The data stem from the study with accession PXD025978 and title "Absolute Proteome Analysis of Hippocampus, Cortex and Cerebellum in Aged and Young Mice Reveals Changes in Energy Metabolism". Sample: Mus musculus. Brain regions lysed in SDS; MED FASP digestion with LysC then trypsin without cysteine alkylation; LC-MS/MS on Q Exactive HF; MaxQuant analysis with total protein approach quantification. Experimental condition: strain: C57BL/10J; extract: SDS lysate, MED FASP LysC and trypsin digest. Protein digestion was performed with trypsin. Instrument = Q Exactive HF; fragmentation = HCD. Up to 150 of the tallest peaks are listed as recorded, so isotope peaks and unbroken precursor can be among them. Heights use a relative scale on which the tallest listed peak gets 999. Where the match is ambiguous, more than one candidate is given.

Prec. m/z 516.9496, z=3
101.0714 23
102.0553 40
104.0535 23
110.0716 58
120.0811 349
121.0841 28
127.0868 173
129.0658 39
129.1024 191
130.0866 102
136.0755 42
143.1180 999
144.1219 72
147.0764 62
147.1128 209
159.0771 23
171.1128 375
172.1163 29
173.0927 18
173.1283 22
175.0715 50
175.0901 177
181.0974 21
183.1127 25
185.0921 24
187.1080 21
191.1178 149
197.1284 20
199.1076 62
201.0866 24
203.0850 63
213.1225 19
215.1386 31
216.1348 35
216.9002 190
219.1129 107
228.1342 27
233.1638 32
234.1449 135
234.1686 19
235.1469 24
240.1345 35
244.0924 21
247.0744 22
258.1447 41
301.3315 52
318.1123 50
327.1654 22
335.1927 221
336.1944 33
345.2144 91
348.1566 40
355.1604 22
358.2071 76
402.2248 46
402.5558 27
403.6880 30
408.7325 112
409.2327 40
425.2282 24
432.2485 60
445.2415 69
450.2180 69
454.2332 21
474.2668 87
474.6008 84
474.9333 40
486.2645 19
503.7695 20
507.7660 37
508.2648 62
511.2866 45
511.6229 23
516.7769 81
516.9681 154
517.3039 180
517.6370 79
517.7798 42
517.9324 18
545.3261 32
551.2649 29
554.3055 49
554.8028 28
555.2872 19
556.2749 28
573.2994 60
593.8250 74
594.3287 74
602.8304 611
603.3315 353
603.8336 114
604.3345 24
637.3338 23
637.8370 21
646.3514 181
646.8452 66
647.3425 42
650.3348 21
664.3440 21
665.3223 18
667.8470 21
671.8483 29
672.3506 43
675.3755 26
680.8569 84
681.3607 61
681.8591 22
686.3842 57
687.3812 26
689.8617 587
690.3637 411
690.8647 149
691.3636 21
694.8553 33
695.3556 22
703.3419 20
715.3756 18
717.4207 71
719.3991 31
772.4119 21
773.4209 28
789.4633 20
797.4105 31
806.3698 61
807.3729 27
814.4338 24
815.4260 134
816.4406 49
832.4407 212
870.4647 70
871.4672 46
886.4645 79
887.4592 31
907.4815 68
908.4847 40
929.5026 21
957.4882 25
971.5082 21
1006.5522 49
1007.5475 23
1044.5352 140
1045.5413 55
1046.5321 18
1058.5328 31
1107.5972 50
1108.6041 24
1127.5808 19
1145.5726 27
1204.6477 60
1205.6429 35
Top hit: AVSSPTVSRLTDTSK 90%
Modified residues: none | Elemental formula: C64H113N19O25 | Calculated monoisotopic mass: 1547.8155 Da | Cleavages seen: 12 of 14 | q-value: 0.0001 | Source protein: Tubulin polymerization-promoting protein (Tppp, Q7TQD2)
Peaks accounted for: 143.1180: a2, 602.8304: y11 2+, 689.8617: y13 2+, 690.3637: y13 2+ isotope, 171.1128: b2, 603.3315: y11 2+ isotope, 335.1927: y3, 147.1128: y1, 129.1024: y1-H2O, 646.3514: y12 2+, 690.8647: y13 2+ 2nd isotope, 234.1449: y2, 603.8336: y11 2+ 2nd isotope, 130.0866: y1-NH3, 680.8569: y13-H2O 2+, 594.3287: y11-H2O 2+ isotope, 593.8250: y11-H2O 2+, 144.1219: a2 isotope, 450.2180: y4, 445.2415: y8-H2O 2+, 907.4815: y8, 147.0764: int(SS-CO), 199.1076: int(PT), 681.3607: y13-H2O 2+ isotope, 1204.6477: y11, 1107.5972: y10, 175.0715: int(SS), 554.3055: y10 2+, 1006.5522: y9, 258.1447: b3, 908.4847: y8 isotope, 216.1348: y2-H2O, 240.1345: b3-H2O, 1205.6429: y11 isotope, 336.1944: y3 isotope, 215.1386: int(LT), 551.2649: y5, 172.1163: b2 isotope, 554.8028: y10 2+ isotope, 604.3345: y11 2+ 3rd isotope, 185.0921: int(SP), 1108.6041: y10 isotope, 235.1469: y2 isotope, 1007.5475: y9 isotope, 637.3338: y12-H2O 2+, 327.1654: b4-H2O, 681.8591: y13-H2O 2+ 2nd isotope, 664.3440: y6, 637.8370: y12-H2O 2+ isotope, 691.3636: y13 2+ 3rd isotope, 181.0974: int(PT-H2O), 187.1080: int(VS), 197.1284: int(LT-H2O), 486.2645: int(RLTD)
Likely interfering peptide: FAELQSPNK, 2+, precursor 517.27. Ions: 219.1129: b2, 348.1566: b3, 358.2071: y3, 573.2994: y5, 686.3842: y6, 815.4260: y7, 886.4645: y8